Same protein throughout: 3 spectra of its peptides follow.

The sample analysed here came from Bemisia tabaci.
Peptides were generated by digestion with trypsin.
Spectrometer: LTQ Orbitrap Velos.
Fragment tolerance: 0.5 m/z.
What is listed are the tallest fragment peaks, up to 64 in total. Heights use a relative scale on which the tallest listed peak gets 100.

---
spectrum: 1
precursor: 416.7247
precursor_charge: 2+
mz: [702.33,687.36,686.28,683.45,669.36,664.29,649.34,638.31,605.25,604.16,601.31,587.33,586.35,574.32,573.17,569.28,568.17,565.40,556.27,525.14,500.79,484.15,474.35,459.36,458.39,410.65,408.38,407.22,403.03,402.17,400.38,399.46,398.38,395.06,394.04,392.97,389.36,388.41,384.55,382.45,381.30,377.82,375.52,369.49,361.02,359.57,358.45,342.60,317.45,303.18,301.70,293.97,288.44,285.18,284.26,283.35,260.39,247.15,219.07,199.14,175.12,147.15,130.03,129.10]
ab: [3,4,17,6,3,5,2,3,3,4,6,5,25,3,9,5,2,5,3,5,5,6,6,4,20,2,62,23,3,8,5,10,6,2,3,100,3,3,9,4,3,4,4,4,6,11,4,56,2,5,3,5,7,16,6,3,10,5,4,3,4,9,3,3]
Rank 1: C[Methylthio]PQVVIK (confident, 99%)
Marked peaks:
147.15 → y1
219.07 → a2
247.15 → b2
260.39 → y2
342.60 → y6^2
359.57 → y3
458.39 → y4
459.36 → y4 iso1
474.35 → b4
556.27 → b5-NH3
573.17 → b5
574.32 → b5 iso1
586.35 → y5
587.33 → y5 iso1
669.36 → b6-NH3
683.45 → y6
686.28 → b6
687.36 → b6 iso1

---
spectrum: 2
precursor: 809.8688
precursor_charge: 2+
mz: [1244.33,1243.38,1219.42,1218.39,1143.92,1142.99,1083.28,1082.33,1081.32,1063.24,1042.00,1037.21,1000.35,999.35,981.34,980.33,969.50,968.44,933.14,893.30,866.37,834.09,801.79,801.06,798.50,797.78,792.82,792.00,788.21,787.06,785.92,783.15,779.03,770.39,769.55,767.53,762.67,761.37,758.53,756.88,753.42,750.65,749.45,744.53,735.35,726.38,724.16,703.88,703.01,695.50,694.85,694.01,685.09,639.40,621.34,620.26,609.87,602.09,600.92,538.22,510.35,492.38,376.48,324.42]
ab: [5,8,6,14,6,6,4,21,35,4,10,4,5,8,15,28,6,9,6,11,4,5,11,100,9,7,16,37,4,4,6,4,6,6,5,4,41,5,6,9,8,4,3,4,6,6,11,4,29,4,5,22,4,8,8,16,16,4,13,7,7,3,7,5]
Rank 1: LTWHTSSADEDTQK (confident, 99%)
Marked peaks:
538.22 → b4
600.92 → y11-H2O^2
609.87 → y11^2
620.26 → y5
639.40 → b5
694.01 → y12-H2O^2
703.01 → y12^2
726.38 → b6
735.35 → y6
753.42 → y13^2
788.21 → y7-H2O
801.06 → parent-H2O^2
801.79 → parent-NH3^2
866.37 → b8-H2O
893.30 → y8
980.33 → y9
999.35 → b9
1000.35 → b9 iso1
1081.32 → y10
1082.33 → y10 iso1
1218.39 → y11
1219.42 → y11 iso1
1243.38 → b11
1244.33 → b11 iso1

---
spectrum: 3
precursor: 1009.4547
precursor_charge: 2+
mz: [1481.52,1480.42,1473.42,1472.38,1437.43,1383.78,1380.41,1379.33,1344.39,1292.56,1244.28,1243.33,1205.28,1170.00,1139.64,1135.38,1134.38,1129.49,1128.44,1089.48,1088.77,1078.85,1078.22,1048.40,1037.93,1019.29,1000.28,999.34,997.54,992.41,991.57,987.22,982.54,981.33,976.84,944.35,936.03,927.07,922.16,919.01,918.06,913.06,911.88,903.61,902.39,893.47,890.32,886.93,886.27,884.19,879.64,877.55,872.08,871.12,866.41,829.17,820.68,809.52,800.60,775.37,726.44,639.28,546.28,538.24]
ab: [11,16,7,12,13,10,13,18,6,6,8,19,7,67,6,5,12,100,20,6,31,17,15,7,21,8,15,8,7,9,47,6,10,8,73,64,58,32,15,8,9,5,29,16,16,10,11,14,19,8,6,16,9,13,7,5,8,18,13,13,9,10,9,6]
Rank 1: LTWHTSSADEDTQKGNVE (confident, 99%)
Marked peaks:
538.24 → b4
546.28 → y5
639.28 → b5
726.44 → b6
775.37 → y7
809.52 → y15^2
829.17 → b15^2
866.41 → b8-H2O
884.19 → b8
886.27 → b16^2
890.32 → y8
902.39 → y16^2
936.03 → b17^2
981.33 → b9-H2O
999.34 → b9
1000.28 → parent-H2O^2
1019.29 → y9
1128.44 → b10
1134.38 → y10
1135.38 → y10 iso1
1205.28 → y11
1243.33 → b11
1244.28 → b11 iso1
1292.56 → y12
1344.39 → b12
1379.33 → y13
1380.41 → y13 iso1
1472.38 → b13
1473.42 → b13 iso1
1480.42 → y14
1481.52 → y14 iso1

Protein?
Chromo domain-containing protein (BEMITA_LOCUS2125, A0A9P0A3S6).

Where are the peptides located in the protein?
CPQVVIK (126-132), LTWHTSSADEDTQK (138-151), LTWHTSSADEDTQKGNVE (138-155).

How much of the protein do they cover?
25 of 155 residues (16%).